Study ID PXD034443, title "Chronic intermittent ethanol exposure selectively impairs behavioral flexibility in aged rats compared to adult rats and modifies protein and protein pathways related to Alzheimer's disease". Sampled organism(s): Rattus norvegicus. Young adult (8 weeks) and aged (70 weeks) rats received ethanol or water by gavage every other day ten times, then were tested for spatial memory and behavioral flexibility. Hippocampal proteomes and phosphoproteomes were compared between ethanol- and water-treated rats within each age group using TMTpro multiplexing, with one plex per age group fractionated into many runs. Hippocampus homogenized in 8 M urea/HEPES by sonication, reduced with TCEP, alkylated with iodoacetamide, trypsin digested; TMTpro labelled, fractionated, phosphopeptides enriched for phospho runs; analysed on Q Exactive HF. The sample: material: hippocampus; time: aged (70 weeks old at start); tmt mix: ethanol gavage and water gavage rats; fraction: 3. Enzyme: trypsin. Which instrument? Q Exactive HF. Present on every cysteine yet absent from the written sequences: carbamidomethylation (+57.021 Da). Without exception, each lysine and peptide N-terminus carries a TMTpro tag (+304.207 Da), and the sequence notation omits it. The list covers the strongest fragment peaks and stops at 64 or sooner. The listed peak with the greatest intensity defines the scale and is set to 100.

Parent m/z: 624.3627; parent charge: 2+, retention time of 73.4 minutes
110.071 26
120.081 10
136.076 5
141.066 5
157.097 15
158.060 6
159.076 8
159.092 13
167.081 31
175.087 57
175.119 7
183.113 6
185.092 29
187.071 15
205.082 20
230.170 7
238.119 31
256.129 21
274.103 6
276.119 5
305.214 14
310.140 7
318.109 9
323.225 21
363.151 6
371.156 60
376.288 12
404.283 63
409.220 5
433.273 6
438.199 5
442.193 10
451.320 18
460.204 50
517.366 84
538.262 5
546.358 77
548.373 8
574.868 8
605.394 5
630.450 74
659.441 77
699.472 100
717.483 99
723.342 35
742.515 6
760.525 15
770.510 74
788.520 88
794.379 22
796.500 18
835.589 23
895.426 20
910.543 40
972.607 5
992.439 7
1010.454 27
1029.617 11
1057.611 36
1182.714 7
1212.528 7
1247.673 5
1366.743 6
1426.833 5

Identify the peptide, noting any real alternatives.
VIISAPSADA (very strong, 99%)

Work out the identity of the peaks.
{"b4-18": 699.472, "b4": 717.483, "b5": 788.520, "b2": 517.366, "b5-18": 770.510, "b3": 630.450, "b1": 404.283, "int(PSAD)": 371.156, "y5": 460.204, "int(PS-18)": 167.081, "int(SAP-18)": 238.119, "int(PS)": 185.092, "int(SAP)": 256.129, "y2": 205.082, "y2-18": 187.071, "int(PS-28)": 157.097, "a5": 760.525, "intact tag": 305.214, "a1": 376.288, "y5-18": 442.193, "int(SA)": 159.076, "int(SAD)": 274.103, "y4": 363.151, "b7": 972.607, "y3": 276.119, "int(SA-18)": 141.066}

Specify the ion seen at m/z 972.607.
That's b7 at m/z 972.607, in other words the first 7 residues (VIISAPS), charge 1+.

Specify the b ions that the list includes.
b1, b2, b3, b4, b5 and b7.

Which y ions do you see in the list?
y2, y3, y4 and y5.

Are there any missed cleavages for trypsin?
No.